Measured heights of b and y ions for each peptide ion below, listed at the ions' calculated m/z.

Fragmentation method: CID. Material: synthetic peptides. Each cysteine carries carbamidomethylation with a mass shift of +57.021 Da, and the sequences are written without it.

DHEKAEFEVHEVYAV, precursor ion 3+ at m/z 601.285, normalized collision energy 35
189.12 2 y2
253.09 1 b2
291.14 1 b5^2+
352.19 1 y3
359.18 1 y6^2+
382.14 1 b3
408.72 1 y7^2+
429.19 1 b7^2+
451.26 2 y4
473.24 1 y8^2+
493.71 1 b8^2+
510.23 2 b4
543.25 20 b9^2+
580.30 1 y5
581.27 1 b5
611.29 1 y10^2+
611.78 1 b10^2+
676.30 3 b11^2+
710.31 1 b6
710.86 1 y12^2+
717.36 2 y6
725.83 23 b12^2+
775.38 1 y13^2+
807.37 44 b13^2+
816.43 1 y7
842.88 100 b14^2+
843.91 17 y14^2+
857.38 1 b7
945.47 1 y8
986.42 2 b8
1085.49 1 b9
1092.54 1 y9
1221.58 1 y10
1351.59 1 b11
1450.66 1 b12

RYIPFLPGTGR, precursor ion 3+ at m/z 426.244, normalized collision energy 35
160.59 1 b2^2+
167.10 1 y3^2+
175.12 1 y1
217.13 1 b3^2+
232.14 1 y2
244.13 100 y5^2+
265.66 1 b4^2+
300.68 8 y6^2+
320.17 1 b2
333.19 2 y3
339.19 3 b5^2+
374.21 1 y7^2+
390.21 7 y4
395.73 81 b6^2+
433.26 1 b3
444.26 3 b7^2+
479.28 1 y9^2+
487.26 59 y5
523.30 2 b9^2+
530.31 1 b4
560.81 1 y10^2+
600.35 1 y6
677.38 25 b5
747.41 1 y7
790.46 40 b6

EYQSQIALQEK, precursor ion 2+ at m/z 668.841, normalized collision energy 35
276.16 15 y2
293.11 3 b2
404.21 51 y3
421.17 5 b3
508.20 3 b4
517.30 60 y4
522.79 20 y9^2+
588.34 100 y5
604.32 4 y10^2+
636.26 14 b5
701.42 61 y6
749.35 22 b6
820.38 19 b7
829.48 16 y7
916.51 60 y8
933.47 31 b8
1044.57 12 y9
1061.53 20 b9
1190.57 12 b10
1207.63 1 y10

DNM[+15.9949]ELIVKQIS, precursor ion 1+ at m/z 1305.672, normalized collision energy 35
377.11 5 b3
475.29 58 y4
506.16 14 b4
574.36 62 y5
619.24 55 b5
687.44 35 y6
732.32 100 b6
800.52 13 y7
831.39 94 b7
929.57 4 y8
959.49 16 b8
1076.60 13 y9
1087.55 87 b9
1190.64 29 y10
1200.63 64 b10